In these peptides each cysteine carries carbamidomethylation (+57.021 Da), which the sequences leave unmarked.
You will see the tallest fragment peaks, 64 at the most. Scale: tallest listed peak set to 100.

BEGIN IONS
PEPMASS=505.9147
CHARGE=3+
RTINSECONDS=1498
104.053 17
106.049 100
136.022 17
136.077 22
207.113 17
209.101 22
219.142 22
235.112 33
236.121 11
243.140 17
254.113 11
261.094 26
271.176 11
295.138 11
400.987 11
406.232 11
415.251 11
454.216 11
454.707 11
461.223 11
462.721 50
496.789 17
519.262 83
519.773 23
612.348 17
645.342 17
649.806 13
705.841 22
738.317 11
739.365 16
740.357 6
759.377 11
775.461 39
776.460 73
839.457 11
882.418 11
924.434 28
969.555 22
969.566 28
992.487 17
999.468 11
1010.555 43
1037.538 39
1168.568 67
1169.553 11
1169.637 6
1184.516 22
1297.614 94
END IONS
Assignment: AHKGDMVNAIMELS
ID confidence: 99%
Error: +0.1 ppm
Explained intensity: 46%
Bonds covered: 7 of 13
Measured neutral mass: 1514.722 Da
Peak assignments: Imm-M = 104.053 | y1 = 106.049 | b2 = 209.101 | b9-NH3(2+) = 454.216 | b9(2+) = 462.721 | b10(2+) = 519.262 | b13(2+) = 705.841 | b7 = 739.365 | y7-H2O = 759.377 | b9 = 924.434 | b10 = 1037.538 | b11 = 1168.568 | b12 = 1297.614

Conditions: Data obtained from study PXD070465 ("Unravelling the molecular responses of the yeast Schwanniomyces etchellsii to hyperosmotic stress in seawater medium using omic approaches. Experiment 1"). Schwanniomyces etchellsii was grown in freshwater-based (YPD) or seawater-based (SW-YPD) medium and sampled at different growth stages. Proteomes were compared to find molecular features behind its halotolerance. Sample conditions: organism: Schwanniomyces etchellsii; strain: CECT 11406; material: yeast cells. Digestion of the proteins employed trypsin. Instrument used: TripleTOF 6600+.